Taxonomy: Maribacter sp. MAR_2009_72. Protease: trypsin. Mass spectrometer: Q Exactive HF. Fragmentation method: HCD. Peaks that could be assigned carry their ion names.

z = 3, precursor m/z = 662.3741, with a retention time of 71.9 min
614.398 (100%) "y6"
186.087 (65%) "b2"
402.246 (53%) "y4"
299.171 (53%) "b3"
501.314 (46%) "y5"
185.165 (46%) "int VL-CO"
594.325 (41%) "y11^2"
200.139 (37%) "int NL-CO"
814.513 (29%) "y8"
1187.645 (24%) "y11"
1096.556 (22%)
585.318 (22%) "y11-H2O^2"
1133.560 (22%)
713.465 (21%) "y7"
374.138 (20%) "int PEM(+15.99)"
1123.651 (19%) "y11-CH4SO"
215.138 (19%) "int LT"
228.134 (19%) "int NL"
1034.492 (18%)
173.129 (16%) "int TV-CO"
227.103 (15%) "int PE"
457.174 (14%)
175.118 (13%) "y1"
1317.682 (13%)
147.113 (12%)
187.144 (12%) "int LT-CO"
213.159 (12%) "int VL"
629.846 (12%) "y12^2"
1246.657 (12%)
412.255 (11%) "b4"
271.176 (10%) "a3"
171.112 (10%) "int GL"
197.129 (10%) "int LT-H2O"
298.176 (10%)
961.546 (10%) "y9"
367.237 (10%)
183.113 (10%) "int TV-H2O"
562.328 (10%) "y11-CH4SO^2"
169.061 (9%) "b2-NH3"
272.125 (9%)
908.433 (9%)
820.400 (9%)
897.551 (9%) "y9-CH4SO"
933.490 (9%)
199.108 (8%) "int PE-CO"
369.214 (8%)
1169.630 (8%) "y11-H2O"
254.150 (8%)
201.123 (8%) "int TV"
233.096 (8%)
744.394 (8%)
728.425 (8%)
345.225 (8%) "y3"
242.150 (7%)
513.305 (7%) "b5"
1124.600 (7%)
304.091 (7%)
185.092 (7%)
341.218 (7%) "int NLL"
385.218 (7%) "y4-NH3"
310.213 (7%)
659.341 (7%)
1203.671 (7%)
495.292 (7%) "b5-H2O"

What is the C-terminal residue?
The residue is arginine (R).

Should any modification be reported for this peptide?
Yes. To be listed: oxidation on M11.

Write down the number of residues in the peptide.
It contains 19 residues.

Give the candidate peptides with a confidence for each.
ANLLTLTAPEM(+15.99)TVLVGGLR 0.99

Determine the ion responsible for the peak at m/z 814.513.
Ion y8 is the peak at m/z 814.513: the last 8 residues (TVLVGGLR), charge 1+.